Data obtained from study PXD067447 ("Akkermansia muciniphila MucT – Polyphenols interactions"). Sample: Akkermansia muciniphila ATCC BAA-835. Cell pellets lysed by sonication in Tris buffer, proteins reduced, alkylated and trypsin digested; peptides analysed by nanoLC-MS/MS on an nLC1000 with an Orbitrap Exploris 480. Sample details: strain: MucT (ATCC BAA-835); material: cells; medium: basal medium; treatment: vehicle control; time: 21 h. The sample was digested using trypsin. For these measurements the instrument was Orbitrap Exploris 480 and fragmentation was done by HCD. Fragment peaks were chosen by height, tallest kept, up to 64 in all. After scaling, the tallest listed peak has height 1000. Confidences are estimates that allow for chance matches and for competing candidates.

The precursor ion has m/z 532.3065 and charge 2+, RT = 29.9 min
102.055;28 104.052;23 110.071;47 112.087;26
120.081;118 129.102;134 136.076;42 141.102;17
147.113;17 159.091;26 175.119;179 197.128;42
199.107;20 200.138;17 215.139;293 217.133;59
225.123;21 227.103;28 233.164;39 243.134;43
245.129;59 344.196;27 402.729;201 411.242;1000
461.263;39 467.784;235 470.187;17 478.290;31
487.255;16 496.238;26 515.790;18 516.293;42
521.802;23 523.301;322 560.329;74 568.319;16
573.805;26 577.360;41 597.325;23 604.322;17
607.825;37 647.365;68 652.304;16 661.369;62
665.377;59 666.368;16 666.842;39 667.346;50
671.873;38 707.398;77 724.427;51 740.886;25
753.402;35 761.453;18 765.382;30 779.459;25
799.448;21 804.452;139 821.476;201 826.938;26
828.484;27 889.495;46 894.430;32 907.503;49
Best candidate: ELPFVFRR
ID confidence: 99%
Other possibilities: none found
Precursor error: +0.9 ppm | Intensity explained: 73% | Cleavages seen: 6 of 7 | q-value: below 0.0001 | Protein: AsmA-like C-terminal domain-containing protein (Amuc_1639, B2UM15) | Observed mass: 1062.598 Da | Order not shown by the fragments: F6-R7
Fragment ions: 411.24 (y6^2+), 523.30 (precursor-H2O^2+), 215.14 (a2), 467.78 (y7^2+), 402.73 (y6-NH3^2+), 821.48 (y6), 175.12 (y1), 804.45 (y6-NH3), 120.08 (imm F), 707.40 (y5-NH3), 560.33 (y4-NH3), 647.37 (internal PFVFR), 245.13 (internal PF), 217.13 (internal PF-CO), 724.43 (y5), 889.50 (b7), 243.13 (b2), 577.36 (y4), 461.26 (y3-NH3), 478.29 (y3), 102.06 (a1), 344.20 (internal PFV), 112.09 (imm R-NH3), 225.12 (b2-H2O), 568.32 (b5-H2O), 487.26 (b4)